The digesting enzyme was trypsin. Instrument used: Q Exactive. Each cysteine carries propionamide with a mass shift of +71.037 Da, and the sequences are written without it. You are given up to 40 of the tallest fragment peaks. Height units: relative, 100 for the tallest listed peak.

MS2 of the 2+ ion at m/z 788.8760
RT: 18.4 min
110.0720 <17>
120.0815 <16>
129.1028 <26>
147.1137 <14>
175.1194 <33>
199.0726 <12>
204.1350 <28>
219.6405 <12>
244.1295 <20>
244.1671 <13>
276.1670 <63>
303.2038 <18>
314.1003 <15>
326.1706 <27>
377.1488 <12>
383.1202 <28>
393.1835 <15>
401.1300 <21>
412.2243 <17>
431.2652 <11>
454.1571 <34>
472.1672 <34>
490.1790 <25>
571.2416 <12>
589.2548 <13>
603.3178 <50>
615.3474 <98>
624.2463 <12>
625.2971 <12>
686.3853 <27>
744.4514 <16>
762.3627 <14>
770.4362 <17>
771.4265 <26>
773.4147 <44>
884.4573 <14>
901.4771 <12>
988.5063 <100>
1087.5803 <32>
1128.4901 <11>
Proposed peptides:
  ESDSAVSQSAPSGAVGK, 99%
Modified residues: none
Molecular formula: C63H105N19O28
Mass error: -0.1 ppm
Matched intensity: 56%
Bonds covered: 10 of 16
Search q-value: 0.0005
Neutral mass: 1575.737 Da
Ions assigned:
y1: 147.1137
y2: 204.1350
y3: 303.2038
y5: 431.2652
y7: 615.3474
y8: 686.3853
y9: 773.4147
y10: 901.4771
y11: 988.5063
y12: 1087.5803
b5: 490.1790
b6: 589.2548
y1-H2O: 129.1028
y10-NH3: 884.4573
b2-H2O: 199.0726
b3-H2O: 314.1003
b4-H2O: 401.1300
b5-H2O: 472.1672
b6-H2O: 571.2416
b12-H2O: 1128.4901